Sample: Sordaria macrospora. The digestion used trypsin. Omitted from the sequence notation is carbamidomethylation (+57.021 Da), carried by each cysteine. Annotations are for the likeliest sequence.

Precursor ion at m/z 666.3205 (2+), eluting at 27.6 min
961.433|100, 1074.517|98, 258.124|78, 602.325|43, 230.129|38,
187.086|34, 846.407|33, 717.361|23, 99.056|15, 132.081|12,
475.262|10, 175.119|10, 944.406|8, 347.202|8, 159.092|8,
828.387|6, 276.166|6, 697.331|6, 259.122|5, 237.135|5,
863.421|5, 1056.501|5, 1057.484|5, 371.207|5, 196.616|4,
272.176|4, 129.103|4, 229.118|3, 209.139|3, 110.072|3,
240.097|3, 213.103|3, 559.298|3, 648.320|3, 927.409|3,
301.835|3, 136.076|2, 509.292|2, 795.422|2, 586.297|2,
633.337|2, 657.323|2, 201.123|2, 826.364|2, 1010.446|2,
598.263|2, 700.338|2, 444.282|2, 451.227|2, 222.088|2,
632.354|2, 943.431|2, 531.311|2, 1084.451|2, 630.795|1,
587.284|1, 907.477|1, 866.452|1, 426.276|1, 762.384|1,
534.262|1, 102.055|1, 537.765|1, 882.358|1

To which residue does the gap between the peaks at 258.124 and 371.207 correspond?
The spacing comes out at 113.083. That corresponds to leucine or isoleucine (L/I), residue mass 113.084.

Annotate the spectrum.
- y1, 175.12
- y2, 276.17
- y3, 347.20
- y4, 475.26
- y6, 717.36
- y7, 846.41
- y8, 961.43
- y9, 1074.52
- y9^2, 537.77
- y10^2, 630.80
- b2, 258.12
- b3, 371.21
- y5-NH3, 586.30
- y6-NH3, 700.34
- y7-H2O, 828.39
- y8-H2O, 943.43
- y8-NH3, 944.41
- y9-H2O, 1056.50
- y9-NH3, 1057.48
- a2, 230.13
- prec-H2O^2, 657.32
- int. LD-CO, 201.12
- int. LD, 229.12
- imm E, 102.06
- imm W, 159.09

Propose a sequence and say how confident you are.
AWLDENQQATR
Probability correct: 0.99

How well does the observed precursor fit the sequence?
The calculated m/z is 666.3206, so the error is -0.1 ppm.

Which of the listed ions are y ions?
y1, y2, y3, y4, y6, y7, y8, y9 and y10.